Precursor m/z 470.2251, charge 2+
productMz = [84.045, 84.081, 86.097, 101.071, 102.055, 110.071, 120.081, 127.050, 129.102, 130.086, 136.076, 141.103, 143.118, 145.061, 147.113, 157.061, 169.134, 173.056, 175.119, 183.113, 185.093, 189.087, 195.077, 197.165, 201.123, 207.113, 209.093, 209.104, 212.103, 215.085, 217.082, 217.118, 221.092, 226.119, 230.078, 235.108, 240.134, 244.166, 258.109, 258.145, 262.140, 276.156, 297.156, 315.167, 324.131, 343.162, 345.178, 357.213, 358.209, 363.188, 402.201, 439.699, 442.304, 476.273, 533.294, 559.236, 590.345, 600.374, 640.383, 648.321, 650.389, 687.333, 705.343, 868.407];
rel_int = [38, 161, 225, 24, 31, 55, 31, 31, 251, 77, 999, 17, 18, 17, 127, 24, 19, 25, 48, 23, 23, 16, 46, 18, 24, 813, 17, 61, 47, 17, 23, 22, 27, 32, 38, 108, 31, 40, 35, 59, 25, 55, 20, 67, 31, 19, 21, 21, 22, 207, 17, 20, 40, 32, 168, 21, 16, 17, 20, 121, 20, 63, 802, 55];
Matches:
1) AYGN[Deamidated]GISEK: high, 99%
Modifications: deamidation on N4 | Molecular formula: C40H62N10O16 | Precursor error: +1.2 ppm | Intensity explained: 82% | Cleavages seen: 8 of 8 | Precursor neutral mass: 938.436 Da | Order not fixed by the main ion series: none
Peak annotations: Imm-E-H2O 84.045, Imm-K-NH3 84.081, Imm-L/I 86.097, Imm-E 102.055, y1-H2O 129.102, y1-NH3 130.086, Imm-Y 136.076, int. GN[Deamidated]-CO 145.061, y1 147.113, int. GN[Deamidated] 173.056, int. IS-H2O 183.113, int. SE-CO 189.087, int. IS 201.123, a2 207.113, int. SE 217.082, int. YG 221.092, int. GN[Deamidated]G 230.078, b2 235.108, y2-H2O 258.145, y2 276.156, int. GN[Deamidated]GI 343.162, y3-H2O 345.178, y3 363.188, y4 476.273, y5 533.294, y6 648.321, y7-H2O 687.333, y7 705.343, y8 868.407

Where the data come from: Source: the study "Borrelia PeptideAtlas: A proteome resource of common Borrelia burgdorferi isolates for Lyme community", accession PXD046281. The sample derives from Borreliella burgdorferi. Conditions of this sample: run type: fraction series; strain: B31-5A4; extract: total proteome, high pH reversed-phase fractionation; fraction: fraction 4.